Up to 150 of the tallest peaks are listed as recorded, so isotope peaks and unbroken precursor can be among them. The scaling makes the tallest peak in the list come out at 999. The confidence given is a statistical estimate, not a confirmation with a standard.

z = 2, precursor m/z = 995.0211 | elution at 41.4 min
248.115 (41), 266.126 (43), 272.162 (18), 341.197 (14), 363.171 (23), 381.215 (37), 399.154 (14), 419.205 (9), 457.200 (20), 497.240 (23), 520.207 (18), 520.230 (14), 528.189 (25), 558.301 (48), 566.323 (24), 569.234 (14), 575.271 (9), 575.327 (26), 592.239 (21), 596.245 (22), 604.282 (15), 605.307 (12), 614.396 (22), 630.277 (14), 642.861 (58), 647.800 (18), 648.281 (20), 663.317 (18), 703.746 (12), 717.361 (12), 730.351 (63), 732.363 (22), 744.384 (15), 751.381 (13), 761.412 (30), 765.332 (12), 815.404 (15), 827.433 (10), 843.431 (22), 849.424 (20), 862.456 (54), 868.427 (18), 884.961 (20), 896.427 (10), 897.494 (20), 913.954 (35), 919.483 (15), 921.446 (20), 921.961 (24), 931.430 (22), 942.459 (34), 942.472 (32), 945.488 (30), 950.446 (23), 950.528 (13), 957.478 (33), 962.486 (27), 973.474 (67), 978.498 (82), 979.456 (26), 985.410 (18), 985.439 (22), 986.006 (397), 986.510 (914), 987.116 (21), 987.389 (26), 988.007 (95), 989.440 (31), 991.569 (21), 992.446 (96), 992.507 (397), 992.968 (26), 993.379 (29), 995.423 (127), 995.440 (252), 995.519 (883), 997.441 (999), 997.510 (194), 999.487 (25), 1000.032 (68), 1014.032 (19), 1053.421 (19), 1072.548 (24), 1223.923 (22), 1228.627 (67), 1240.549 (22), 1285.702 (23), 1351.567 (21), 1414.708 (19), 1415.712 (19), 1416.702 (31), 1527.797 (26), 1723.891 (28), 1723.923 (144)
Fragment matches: y3 381.22, y6 730.35, y7 843.43, y8 957.48, y11 1228.63, y12 1414.71, y13 1527.80, y15 1723.92, y15++ 862.46, b2 266.13, b3 363.17, b5 575.33, b6 761.41, b8 919.48, b16++ 921.96, b2-H2O 248.12, b5-NH3 558.30, b6-NH3 744.38, p-H2O++ 986.01, p-NH3++ 986.51, internal SAI 272.16, y12 13C 1415.71
Proposed sequence: QHPVIWSAINLPHDAYK - 99%
Modified residues: none; Chemical formula: C93H137N25O24; Theoretical neutral mass: 1988.0268 Da; Mass error: +0.4 ppm; Backbone bonds with an ion: 11 of 16; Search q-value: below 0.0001; Precursor neutral mass: 1988.028 Da; Residues whose order the peaks leave open: Q1-H2, S7-A8, P12-D14, A15-Y16

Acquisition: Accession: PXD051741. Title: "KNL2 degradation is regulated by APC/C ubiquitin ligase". Source species: Arabidopsis thaliana. The sample: extract: IgG bead affinity purification, in-gel tryptic digest. Digestion enzyme: trypsin. Spectra were acquired on maXis.